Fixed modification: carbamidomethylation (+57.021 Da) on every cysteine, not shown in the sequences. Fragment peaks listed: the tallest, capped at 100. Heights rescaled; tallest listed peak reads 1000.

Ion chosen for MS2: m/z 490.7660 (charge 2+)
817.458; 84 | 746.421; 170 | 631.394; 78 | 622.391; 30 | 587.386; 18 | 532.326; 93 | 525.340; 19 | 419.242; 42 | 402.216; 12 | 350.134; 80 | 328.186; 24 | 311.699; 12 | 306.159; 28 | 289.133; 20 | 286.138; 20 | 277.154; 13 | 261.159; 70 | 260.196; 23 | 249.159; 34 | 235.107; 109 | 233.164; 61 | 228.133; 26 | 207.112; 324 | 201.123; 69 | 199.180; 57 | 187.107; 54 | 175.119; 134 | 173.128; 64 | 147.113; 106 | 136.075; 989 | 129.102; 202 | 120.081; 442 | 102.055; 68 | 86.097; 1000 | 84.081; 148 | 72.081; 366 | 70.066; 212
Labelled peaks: 175.119 -> y1 +R; 306.159 -> y2 +M; 419.242 -> y3 +L; 532.326 -> y4 +L; 631.394 -> y5 +V; 746.421 -> y6 +D; 817.458 -> y7 +A; 235.107 -> b2 +YA; 350.134 -> b3 +D; 289.133 -> y2-NH3; 402.216 -> y3-NH3; 207.112 -> a2; 286.138 -> internal ADV; 328.186 -> internal DVL; 72.081 -> immonium V; 86.097 -> immonium L/I; 136.075 -> immonium Y
First choice: YADVLLMR
Est. probability: 99%
PTMs: none | Elemental formula: C44H73N11O12S | Precursor mass error: +1.4 ppm | Backbone bonds with an ion: 7 of 7 | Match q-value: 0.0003 | Observed mass: 979.517 Da | Residues the ladder does not order: none

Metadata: Digestion: trypsin. Instrument used: Q Exactive HF.